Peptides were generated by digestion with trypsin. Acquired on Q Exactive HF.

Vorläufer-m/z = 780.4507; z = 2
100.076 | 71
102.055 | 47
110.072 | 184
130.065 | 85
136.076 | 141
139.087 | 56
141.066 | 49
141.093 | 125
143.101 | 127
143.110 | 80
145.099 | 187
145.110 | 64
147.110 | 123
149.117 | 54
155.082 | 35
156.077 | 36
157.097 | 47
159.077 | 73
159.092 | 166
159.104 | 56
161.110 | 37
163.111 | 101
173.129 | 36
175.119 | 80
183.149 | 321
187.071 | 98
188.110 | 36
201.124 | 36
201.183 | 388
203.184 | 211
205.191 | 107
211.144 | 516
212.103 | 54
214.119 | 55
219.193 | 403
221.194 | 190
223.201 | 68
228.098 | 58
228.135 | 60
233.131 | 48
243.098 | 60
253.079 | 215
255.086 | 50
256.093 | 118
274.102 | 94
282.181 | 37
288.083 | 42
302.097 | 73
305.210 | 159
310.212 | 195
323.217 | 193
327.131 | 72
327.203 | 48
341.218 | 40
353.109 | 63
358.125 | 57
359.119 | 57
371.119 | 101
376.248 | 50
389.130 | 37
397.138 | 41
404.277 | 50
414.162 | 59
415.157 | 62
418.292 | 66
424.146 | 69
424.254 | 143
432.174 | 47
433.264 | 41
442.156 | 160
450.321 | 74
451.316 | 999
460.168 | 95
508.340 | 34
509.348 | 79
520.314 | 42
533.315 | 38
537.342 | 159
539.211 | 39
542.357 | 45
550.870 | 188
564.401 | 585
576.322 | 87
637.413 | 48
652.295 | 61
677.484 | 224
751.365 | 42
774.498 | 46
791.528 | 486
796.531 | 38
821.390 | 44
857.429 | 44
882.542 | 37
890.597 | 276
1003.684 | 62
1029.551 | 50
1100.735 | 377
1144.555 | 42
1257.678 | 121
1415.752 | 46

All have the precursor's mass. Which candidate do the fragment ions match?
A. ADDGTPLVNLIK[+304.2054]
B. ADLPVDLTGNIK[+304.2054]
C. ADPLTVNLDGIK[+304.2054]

A fits best.

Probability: 99%
Assigned peaks: y1 at 451.316, y2 at 564.401, y3 at 677.484, y4 at 791.528, y5 at 890.597, y6 at 1003.684, y7 at 1100.735, y7++ at 550.870, b2 at 187.071, b3 at 302.097, b4 at 359.119, b5 at 460.168, y4-NH3 at 774.498, y7-NH3++ at 542.357, b5-H2O at 442.156, b6-H2O at 539.211, b7-H2O at 652.295, b8-H2O at 751.365, a2 at 159.077, a3 at 274.102, a5 at 432.174, int DDG at 288.083, int PLV at 310.212, int LVN at 327.203, int NLI at 341.218, int DDGT at 389.130, int PLVN at 424.254, int PLVNL at 537.342, whole tag at 305.210